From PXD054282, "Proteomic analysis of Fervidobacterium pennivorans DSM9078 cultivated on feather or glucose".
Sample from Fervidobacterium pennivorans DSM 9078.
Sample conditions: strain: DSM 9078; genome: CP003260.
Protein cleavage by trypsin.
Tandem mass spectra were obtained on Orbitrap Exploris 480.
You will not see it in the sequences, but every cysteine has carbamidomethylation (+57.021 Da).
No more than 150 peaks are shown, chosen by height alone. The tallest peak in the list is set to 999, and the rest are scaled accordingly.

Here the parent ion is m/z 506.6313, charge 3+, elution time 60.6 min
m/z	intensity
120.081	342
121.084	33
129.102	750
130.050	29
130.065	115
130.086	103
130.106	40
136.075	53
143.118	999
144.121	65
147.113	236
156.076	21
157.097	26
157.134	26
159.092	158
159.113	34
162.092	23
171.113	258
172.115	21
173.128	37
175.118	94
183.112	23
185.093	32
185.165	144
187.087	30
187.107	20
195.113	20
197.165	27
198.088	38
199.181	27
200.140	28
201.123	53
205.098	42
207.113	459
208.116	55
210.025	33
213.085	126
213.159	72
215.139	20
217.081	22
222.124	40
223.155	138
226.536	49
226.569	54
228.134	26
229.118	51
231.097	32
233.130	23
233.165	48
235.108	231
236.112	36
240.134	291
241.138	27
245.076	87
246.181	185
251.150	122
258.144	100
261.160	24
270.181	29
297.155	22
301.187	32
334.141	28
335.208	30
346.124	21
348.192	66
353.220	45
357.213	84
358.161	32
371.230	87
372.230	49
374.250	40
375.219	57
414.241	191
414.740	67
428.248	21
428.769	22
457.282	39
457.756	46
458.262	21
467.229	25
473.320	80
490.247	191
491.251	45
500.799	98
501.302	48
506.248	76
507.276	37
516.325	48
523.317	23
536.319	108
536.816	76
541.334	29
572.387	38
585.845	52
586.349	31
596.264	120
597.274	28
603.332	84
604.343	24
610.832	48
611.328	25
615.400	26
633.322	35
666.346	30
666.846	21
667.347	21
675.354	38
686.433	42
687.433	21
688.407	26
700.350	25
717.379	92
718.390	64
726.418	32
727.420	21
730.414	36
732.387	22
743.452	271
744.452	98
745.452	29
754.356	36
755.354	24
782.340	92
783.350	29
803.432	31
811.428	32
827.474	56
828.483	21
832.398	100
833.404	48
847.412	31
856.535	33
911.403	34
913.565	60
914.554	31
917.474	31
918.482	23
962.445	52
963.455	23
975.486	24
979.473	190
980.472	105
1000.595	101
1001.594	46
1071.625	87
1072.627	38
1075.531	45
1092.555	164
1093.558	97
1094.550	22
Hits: {"SFIVASGIGNVVAKR": 0.99}
PTMs: none; Monoisotopic mass: 1516.8726 Da; Error: -0.3 ppm; Share of listed intensity explained: 31%; Bonds covered: 12 of 14; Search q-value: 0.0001; Source protein: L-serine dehydratase (Ferpe_1854, H9UEG1); Location: 138-152; Measured neutral mass: 1516.872 Da
Assigned peaks:
175.118,y1
374.250,y3
473.320,y4
572.387,y5
686.433,y6
743.452,y7
856.535,y8
428.769,y8++
913.565,y9
457.282,y9++
1000.595,y10
500.799,y10++
1071.625,y11
536.319,y11++
585.845,y12++
235.108,b2
348.192,b3
335.208,y6-NH3++
726.418,y7-NH3
207.113,a2
228.134,GIG internal
240.134,VAS-H2O internal
258.144,VAS internal
270.181,VVA internal
371.230,IVAS internal
120.081,immonium F
121.084,immonium F isotope
208.116,a2 isotope
236.112,b2 isotope
241.138,VAS-H2O internal isotope
372.230,IVAS internal isotope
501.302,y10++ isotope
536.816,y11++ isotope
586.349,y12++ isotope
687.433,y6 isotope
727.420,y7-NH3 isotope
744.452,y7 isotope
745.452,y7 2nd isotope
1001.594,y10 isotope
1072.627,y11 isotope
Looks chimeric with: AVEKLFDNLDEVK, charge 3, m/z 507.27; its peaks: y1 147.113, b2 171.113, y2 246.181, b4 428.248, y4 490.247, b5 541.334, y5 603.332, b6 688.407, y6 717.379, b7 803.432, y7 832.398, b8 917.474, y8 979.473, y9 1092.555